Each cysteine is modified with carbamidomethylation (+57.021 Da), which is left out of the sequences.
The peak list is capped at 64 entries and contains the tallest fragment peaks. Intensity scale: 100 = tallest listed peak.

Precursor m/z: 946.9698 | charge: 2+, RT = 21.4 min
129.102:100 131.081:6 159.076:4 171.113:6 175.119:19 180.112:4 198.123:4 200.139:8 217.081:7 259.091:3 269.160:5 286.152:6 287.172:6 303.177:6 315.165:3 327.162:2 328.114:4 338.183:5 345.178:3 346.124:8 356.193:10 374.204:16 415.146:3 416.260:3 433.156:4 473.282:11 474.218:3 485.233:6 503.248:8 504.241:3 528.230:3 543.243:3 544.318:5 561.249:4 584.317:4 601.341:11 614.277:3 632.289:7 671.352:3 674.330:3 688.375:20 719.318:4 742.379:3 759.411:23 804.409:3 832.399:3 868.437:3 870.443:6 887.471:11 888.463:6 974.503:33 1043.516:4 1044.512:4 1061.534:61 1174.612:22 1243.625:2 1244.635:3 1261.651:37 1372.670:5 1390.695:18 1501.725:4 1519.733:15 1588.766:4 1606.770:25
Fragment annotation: 175.119 (y1 +R); 303.177 (y2 +Q); 416.260 (y3 +L); 473.282 (y4 +G); 544.318 (y5 +A); 601.341 (y6 +G); 688.375 (y7 +S); 759.411 (y8 +A); 887.471 (y9 +Q); 974.503 (y10 +S); 1061.534 (y11 +S); 1174.612 (y12 +L); 1261.651 (y13 +S); 1390.695 (y14 +E); 1519.733 (y15 +E); 1606.770 (y16 +S); 159.076 (b2 +SA); 287.172 (b3 +K); 374.204 (b4 +S); 503.248 (b5 +E); 632.289 (b6 +E); 719.318 (b7 +S); 832.399 (b8 +L); 286.152 (y2-NH3); 584.317 (y6-NH3); 671.352 (y7-NH3); 742.379 (y8-NH3); 870.443 (y9-NH3); 1043.516 (y11-H2O); 1044.512 (y11-NH3); 1243.625 (y13-H2O); 1244.635 (y13-NH3); 1372.670 (y14-H2O); 1501.725 (y15-H2O); 1588.766 (y16-H2O); 269.160 (b3-H2O); 356.193 (b4-H2O); 485.233 (b5-H2O); 614.277 (b6-H2O); 131.081 (a2); 804.409 (a8); 171.113 (internal-GL); 200.139 (internal-AK); 217.081 (internal-SE); 259.091 (internal-EE); 328.114 (internal-SEE-H2O); 345.178 (internal-KSE); 346.124 (internal-SEE); 433.156 (internal-SEES); 474.218 (internal-KSEE)
Peptide matches:
- SAKSEESLSSQASGAGLQR [secure]
Chemical formula: C75H129N25O32 | Theoretical neutral mass: 1891.9235 Da | Share of listed intensity explained: 77% | Bond coverage: 17 of 18 | Observed mass: 1891.925 Da

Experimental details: Sample details: run type: standard. Fragmentation used: HCD. Source: synthetic peptides.